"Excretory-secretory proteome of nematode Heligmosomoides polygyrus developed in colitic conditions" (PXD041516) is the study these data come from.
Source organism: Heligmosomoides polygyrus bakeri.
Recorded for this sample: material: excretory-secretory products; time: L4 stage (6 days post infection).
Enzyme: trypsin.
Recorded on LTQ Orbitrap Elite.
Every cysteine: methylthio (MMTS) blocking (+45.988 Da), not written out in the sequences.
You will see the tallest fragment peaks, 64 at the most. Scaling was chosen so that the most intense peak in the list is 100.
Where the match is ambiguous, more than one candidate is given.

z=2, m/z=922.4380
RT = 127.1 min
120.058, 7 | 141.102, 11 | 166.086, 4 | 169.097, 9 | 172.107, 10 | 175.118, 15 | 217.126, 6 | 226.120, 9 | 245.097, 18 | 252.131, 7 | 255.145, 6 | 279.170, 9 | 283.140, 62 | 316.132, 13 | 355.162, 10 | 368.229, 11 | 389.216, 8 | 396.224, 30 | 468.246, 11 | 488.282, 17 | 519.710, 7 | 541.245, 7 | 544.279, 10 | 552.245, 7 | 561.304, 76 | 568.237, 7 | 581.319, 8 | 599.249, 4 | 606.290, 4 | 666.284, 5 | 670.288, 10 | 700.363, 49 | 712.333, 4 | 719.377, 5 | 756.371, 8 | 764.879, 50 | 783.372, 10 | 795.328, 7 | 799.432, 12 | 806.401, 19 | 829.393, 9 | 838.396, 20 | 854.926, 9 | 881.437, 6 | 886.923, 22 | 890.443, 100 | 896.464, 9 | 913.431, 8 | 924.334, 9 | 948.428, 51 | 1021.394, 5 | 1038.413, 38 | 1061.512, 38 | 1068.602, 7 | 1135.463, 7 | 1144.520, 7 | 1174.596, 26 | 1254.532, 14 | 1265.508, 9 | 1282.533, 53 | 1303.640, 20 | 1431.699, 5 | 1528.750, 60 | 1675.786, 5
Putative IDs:
#1 APM[Oxidation]PQELICVPDVVDR 99%
Elemental formula: C78H130N20O25S3; Calculated monoisotopic mass: 1842.8678 Da; Error: -3.5 ppm; Bonds covered: 13 of 15; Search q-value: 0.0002; Species: Heligmosomoides polygyrus; Observed mass: 1842.861 Da; Residues the ladder does not order: P11-D12, V14-D15
Identified fragments: 890.443 -> p-CH4SO^2, 1528.750 -> y(13), 948.428 -> y(8), 764.879 -> y(13)^2, 700.363 -> y(6), 1061.512 -> y(9), 1174.596 -> y(10), 886.923 -> y(15)^2, 838.396 -> y(14)^2, 1303.640 -> y(11), 806.401 -> y(14)-CH4SO^2, 245.097 -> internal PM[Oxidation], 488.282 -> y(4), 175.118 -> y(1), 316.132 -> b(3), 799.432 -> y(7), 141.102 -> a(2), 468.246 -> internal PQEL, 355.162 -> internal PQE, 783.372 -> b(7), 670.288 -> b(6), 226.120 -> internal PQ, 169.097 -> b(2), 829.393 -> y(14)-H2O^2, 854.926 -> y(15)-CH4SO^2, 896.464 -> b(8), 913.431 -> p-H2O^2, 389.216 -> y(3), 756.371 -> y(13)-NH3^2, 1144.520 -> b(10), 541.245 -> b(5), 1431.699 -> y(12), 1675.786 -> y(14), 719.377 -> b(7)-CH4SO, 606.290 -> b(6)-CH4SO, 599.249 -> internal PM[Oxidation]PQE, 712.333 -> internal PM[Oxidation]PQEL